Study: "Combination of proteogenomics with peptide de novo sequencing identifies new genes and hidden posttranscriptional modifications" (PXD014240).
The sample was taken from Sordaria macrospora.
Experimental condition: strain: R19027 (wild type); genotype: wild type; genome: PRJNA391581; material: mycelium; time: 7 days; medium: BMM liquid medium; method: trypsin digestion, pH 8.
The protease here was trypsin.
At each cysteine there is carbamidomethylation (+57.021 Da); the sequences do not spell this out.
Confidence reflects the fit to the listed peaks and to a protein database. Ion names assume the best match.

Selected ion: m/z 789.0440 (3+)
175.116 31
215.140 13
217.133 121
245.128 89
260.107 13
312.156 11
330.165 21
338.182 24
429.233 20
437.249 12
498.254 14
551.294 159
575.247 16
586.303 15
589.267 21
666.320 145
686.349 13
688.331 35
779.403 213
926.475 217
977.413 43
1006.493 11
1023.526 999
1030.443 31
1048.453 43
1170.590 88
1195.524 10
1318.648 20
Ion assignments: y1 +R (175.116) | y2 +Y (338.182) | y3 +V (437.249) | y4 +N (551.294) | y5 +D (666.320) | y6 +I (779.403) | y7 +F (926.475) | y8 +P (1023.526) | y9 +F (1170.590) | b2 +LT (215.140) | b3 +D (330.165) | b4 +V (429.233) | b5 +C (589.267) | b6 +V (688.331) | b9 +SSD (977.413) | b10 +A (1048.453) | b11 +F (1195.524) | y8-NH3 (1006.493) | y11-NH3++ (686.349) | b3-H2O (312.156) | b10-H2O (1030.443) | int(FP-CO) (217.133) | int(FP) (245.128) | int(VC) (260.107)
Best match: LTDVCVSSDAFFPFIDNVYR [confident, 99%]
Formula: C108H157N25O33S; Bonds covered: 16 of 19; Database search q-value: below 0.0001; From protein: MGS-like domain-containing protein (SMACR_05730, A0A8S8ZBR0); Location: 533-552; Organism: Sordaria macrospora